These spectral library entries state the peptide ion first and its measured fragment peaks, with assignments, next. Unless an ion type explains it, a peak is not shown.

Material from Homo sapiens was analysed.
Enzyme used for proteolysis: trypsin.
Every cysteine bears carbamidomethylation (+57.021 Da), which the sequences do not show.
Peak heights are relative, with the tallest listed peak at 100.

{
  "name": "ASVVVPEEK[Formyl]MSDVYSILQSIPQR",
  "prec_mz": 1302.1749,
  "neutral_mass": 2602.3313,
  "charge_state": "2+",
  "peakList": {"175.119": [4, "y1"], "199.144": [4, "internal VV"], "240.135": [20, "b3-H2O"], "258.145": [12, "b3"], "286.176": [3, "internal SVV"], "329.220": [11, "a4"], "339.203": [7, "b4-H2O"], "356.145": [4, "internal PEE"], "357.214": [34, "b4"], "400.231": [33, "y3"], "428.285": [3, "a5"], "438.272": [4, "b5-H2O"], "456.281": [5, "b5"], "512.236": [7, "internal PEEK[Formyl]"], "513.317": [4, "y4"], "600.349": [7, "y5"], "643.279": [4, "internal PEEK[Formyl]M"], "728.408": [7, "y6"], "841.495": [13, "y7"], "954.590": [3, "y8"], "1041.598": [9, "y9"], "1065.542": [3, "y18-H2O++"], "1204.687": [12, "y10"], "1418.774": [4, "y12"], "1505.799": [15, "y13"], "1636.829": [9, "y14"], "1792.914": [6, "y15"], "1921.957": [3, "y16"], "2130.030": [2, "y18-H2O"], "2148.060": [100, "y18"]}
}
Conf.: high, 90%

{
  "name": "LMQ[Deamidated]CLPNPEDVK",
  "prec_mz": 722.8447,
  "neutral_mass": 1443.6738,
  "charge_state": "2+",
  "peakList": {"129.102": [27, "y1-H2O"], "130.087": [7, "y1-NH3"], "133.043": [5, "C(cam) immonium"], "147.114": [14, "y1"], "217.137": [38, "a2"], "245.132": [20, "b2"], "246.181": [7, "y2"], "342.130": [6, "internal PED"], "361.208": [5, "y3"], "374.177": [7, "b3"], "421.121": [7, "internal MQ[Deamidated]C"], "441.198": [7, "internal PEDV"], "534.204": [4, "b4"], "587.303": [47, "y5"], "701.353": [8, "y6"], "798.399": [100, "y7"], "911.483": [21, "y8"], "1054.483": [4, "y9-NH3"], "1071.514": [18, "y9"], "1182.547": [8, "y10-H2O"], "1200.557": [28, "y10"]}
}
Conf.: very high, 99%